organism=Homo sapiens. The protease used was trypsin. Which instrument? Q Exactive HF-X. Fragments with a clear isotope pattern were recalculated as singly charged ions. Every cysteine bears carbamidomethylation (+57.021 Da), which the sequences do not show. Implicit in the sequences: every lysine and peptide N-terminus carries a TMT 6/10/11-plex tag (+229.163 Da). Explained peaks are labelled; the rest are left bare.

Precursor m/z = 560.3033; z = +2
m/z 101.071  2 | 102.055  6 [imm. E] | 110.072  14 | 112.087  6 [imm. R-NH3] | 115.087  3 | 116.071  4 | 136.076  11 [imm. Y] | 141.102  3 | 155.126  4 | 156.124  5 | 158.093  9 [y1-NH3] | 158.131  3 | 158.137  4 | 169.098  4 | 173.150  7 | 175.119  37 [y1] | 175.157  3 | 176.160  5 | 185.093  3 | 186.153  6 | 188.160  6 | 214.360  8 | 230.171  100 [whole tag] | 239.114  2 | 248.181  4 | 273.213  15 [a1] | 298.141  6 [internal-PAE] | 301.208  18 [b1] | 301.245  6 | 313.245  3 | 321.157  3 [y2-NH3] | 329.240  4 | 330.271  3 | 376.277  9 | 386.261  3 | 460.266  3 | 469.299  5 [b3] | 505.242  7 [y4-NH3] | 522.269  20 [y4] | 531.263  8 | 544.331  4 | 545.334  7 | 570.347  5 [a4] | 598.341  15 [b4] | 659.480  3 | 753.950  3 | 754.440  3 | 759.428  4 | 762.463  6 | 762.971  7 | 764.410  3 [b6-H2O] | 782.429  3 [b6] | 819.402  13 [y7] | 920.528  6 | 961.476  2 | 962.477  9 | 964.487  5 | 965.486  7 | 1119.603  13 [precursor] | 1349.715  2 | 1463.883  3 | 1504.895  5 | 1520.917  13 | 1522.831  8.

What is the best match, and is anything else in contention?
APAEPSYR (prob. 95%)

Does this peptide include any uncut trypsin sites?
No site was missed.

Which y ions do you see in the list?
y1, y4 and y7.